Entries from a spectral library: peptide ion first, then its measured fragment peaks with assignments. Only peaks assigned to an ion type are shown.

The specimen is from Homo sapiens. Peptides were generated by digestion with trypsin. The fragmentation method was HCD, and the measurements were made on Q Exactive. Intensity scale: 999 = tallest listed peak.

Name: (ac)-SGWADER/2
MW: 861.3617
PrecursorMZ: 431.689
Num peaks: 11
102.055 109 a1
159.091 855 immonium W
169.060 89 b2-18
175.119 372 y1
216.113 231 internal GW-28
244.108 163 internal GW
304.161 999 y2
330.141 75 y5-17(2+)
419.187 124 y3
490.225 562 y4
676.299 80 y5
Estimated probability: 0.99